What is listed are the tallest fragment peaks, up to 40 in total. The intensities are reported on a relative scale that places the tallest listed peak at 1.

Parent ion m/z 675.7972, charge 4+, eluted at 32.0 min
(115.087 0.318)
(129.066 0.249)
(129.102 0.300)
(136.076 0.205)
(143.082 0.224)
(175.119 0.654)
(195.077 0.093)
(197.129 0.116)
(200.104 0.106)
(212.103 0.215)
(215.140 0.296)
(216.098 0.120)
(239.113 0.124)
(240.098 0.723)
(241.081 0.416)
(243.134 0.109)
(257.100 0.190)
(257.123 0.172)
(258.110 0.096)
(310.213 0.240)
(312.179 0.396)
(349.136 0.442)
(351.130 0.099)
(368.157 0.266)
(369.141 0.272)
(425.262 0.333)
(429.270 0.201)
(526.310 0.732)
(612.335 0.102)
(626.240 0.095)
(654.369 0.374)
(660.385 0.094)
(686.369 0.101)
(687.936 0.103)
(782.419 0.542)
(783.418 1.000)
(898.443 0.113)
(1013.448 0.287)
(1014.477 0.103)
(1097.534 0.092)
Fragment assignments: 175.119 [y1] | 312.179 [y2] | 425.262 [y3] | 526.310 [y4] | 654.369 [y5] | 783.418 [y6] | 898.443 [y7] | 143.082 [b2] | 115.087 [a2] | 197.129 [int. TL-H2O] | 200.104 [int. AQ] | 215.140 [int. TL] | 240.098 [int. QE-H2O] | 257.123 [int. QQ] | 258.110 [int. QE]
Shortlist:
1. AAQQQEEQEEKEEEDDEQTLHR as its M+1 isotope (prob. 0.90)
Modified residues: none; Formula: C107H167N33O49; Calculated mass: 2698.1590 Da; Backbone bonds with an ion: 8 of 21; Protein's organism: Homo sapiens; Neutral mass: 2699.160 Da (M+1 peak); Order taken from the database: Q3-D15

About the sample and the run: Origin (species): Homo sapiens. The protease used was trypsin. Fragmentation method: HCD.